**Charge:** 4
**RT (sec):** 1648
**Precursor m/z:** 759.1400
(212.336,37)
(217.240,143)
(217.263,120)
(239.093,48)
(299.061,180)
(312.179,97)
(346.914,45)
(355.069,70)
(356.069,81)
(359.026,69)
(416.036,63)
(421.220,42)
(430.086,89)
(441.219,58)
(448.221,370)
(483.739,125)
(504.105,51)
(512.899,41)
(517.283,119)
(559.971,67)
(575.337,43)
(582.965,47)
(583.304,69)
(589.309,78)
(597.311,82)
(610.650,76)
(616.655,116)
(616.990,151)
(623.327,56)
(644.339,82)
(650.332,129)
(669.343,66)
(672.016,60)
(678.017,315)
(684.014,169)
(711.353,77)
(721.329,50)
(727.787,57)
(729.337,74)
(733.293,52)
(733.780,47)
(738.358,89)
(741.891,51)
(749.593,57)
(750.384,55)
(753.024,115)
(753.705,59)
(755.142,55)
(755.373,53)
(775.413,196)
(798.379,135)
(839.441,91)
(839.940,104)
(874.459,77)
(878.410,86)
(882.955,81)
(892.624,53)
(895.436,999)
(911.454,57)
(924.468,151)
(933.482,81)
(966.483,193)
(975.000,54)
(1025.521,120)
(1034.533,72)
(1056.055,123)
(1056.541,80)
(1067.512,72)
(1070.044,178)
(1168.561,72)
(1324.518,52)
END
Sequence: RPALHPLHRGLGEDQSTTTAPSNGVEHR
Probability: 0.90
Chemical formula: C127H205N45O42
Precursor mass error: +0.7 ppm
Intensity explained: 51%
Bond coverage: 13 of 27
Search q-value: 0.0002
From protein: Myotubularin-related protein 13 (Sbf2, E9PXF8)
Residues whose order the peaks leave open: R1-H5, P6-D14, G24-V25, H27-R28
Peak assignments:
y8	895.436
y8++	448.221
b14++	775.413
y9	966.483
b20++	1070.044
b17-H2O++	924.468
y7	798.379
y9++	483.739
b19-H2O++	1025.521
b14+++	517.283
b15++ 13C	839.940
y2	312.179
b15++	839.441
y8-NH3	878.410
y5	597.311
b16++	882.955
b17++	933.482
b16-NH3++	874.459
y6	711.353
b19++	1034.533
y10	1067.512
y11	1168.561
b15+++	559.971
y3	441.219
b18-H2O++	975.000
b5	575.337

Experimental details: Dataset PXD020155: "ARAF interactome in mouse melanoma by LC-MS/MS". Species sampled: Mus musculus. The sample: strain: NRAS-mutated mouse melanoma cells; material: cultured melanoma cells; medium: HAM F-12 with 10% fetal bovine serum; extract: anti-ARAF immunoprecipitation, on-bead tryptic digest. Digestion enzyme: trypsin. Which instrument and fragmentation? Q Exactive HF-X and HCD.